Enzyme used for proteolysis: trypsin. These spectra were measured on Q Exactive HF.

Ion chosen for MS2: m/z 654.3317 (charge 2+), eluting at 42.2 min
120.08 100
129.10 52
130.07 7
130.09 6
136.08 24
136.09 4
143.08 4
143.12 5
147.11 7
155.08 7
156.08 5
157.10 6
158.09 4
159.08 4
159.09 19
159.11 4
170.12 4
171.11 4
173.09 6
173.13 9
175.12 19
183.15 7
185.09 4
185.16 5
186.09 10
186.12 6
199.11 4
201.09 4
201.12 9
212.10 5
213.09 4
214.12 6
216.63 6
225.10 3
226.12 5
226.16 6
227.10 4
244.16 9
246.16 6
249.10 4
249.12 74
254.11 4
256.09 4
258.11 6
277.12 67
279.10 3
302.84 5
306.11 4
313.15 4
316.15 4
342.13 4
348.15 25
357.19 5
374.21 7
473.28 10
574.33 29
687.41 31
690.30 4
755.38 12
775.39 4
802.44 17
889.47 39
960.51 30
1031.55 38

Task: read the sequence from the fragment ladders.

A neutral mass of 1306.649 Da follows from the precursor at m/z 654.3317 with charge 2+.

y ions in order from the C-terminus, measured from water plus a proton (19.018):
y1 175.12: +156.10 = R
y2 246.16: +71.04 = A
y3 374.21: +128.05 = Q
y4 473.28: +99.07 = V
y5 574.33: +101.05 = T
y6 687.41: +113.08 = L/I
y7 802.44: +115.03 = D
y8 889.47: +87.03 = S
y9 960.51: +71.04 = A
y10 1031.55: +71.04 = A
Difference between MH+ and the last y ion: 276.11 = perhaps E + F (order unknown)

b series, read from the N-terminus, starting from a proton (1.007):
b2 277.12: +276.11 = perhaps E + F (order unknown)
b3 348.15: +71.03 = A

These singly charged ions give only part of the sequence: [gap 276.11]AASDLTVQAR. Any L could be I.

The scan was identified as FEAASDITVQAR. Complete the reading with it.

- FE: calculated 276.111, observed 276.11
Calculated mass 1306.652 Da; observed 1306.649 Da.

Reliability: 99%
Fragment annotation:
  120.08 F immonium
  249.12 a(2)
  277.12 b(2)
  889.47 y(8)
  1031.55 y(10)
  687.41 y(6)
  960.51 y(9)
  574.33 y(5)
  348.15 b(3)
  175.12 y(1)
  802.44 y(7)
  473.28 y(4)
  201.12 int TV
  173.13 int TV-CO
  374.21 y(3)
  173.09 int EA-CO
  246.16 y(2)
  357.19 y(3)-NH3
  158.09 y(1)-NH3
  159.08 int AS
  201.09 int EA
  143.08 int AA
  316.15 int SDI